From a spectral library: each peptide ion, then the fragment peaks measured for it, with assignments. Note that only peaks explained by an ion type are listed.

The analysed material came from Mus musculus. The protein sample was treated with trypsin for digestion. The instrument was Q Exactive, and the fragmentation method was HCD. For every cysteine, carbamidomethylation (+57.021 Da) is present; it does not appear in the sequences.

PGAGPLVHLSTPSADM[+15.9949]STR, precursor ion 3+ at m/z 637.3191
(155.081 : 70) b2;
(175.118 : 38) y1;
(226.118 : 57) b3;
(283.139 : 36) b4;
(365.204 : 100) b8 2+;
(440.694 : 20) y8 2+;
(446.234 : 32) y4-CH4SO;
(456.258 : 19) b10-H2O 2+;
(510.234 : 19) y4;
(564.348 : 29) a7;
(592.344 : 92) b7;
(659.803 : 21) y12 2+;
(719.331 : 32) y7-CH4SO;
(729.401 : 28) b8;
(783.325 : 17) y7;
(816.382 : 100) y8-CH4SO;
(880.377 : 72) y8;
(906.942 : 19) y18 2+;
(917.425 : 21) y9-CH4SO;
(981.430 : 25) y9;
(1004.461 : 84) y10-CH4SO;
(1068.463 : 63) y10;
(1117.545 : 42) y11-CH4SO;
(1181.541 : 36) y11;
(1254.601 : 31) y12-CH4SO
Confidence in the match: very high, 99%